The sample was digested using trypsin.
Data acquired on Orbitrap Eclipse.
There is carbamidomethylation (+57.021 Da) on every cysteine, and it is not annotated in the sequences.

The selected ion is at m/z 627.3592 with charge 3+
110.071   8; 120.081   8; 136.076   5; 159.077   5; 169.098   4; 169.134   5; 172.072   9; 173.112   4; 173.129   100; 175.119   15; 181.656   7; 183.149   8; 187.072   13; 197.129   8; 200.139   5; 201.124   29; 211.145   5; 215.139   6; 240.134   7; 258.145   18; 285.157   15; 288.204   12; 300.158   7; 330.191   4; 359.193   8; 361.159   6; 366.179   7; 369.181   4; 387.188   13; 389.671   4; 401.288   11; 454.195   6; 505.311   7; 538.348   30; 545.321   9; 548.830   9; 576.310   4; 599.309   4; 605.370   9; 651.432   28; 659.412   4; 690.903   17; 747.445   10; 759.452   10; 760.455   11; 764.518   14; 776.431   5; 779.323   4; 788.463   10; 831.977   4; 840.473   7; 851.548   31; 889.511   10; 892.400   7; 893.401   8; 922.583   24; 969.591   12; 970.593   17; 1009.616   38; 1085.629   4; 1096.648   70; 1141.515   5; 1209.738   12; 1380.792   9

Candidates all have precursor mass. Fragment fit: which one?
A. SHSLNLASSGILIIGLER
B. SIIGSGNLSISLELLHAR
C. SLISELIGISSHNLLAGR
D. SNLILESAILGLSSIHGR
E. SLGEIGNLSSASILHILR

Chosen: E (SLGEIGNLSSASILHILR). The b and y ion matches total 1 for A, 3 for B, 3 for C, 2 for D and 21 for E.

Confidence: very high, 99%
Explained peaks: a2 at 173.129, y10 at 1096.648, y9 at 1009.616, y7 at 851.548, y4 at 538.348, b2 at 201.124, y5 at 651.432, y8 at 922.583, b3 at 258.145, y13++ at 690.903, y1 at 175.119, internal-IGN at 285.157, y6 at 764.518, b4 at 387.188, internal-GE at 187.072, y11 at 1209.738, y2 at 288.204, y3 at 401.288, y14++ at 747.445, internal-GN at 172.072, y10++ at 548.830, y13 at 1380.792, y11++ at 605.370, a4 at 359.193, imm. H at 110.071, internal-LGE at 300.158, y16++ at 840.473, y9++ at 505.311, b3-H2O at 240.134, internal-SA at 159.077, b4-H2O at 369.181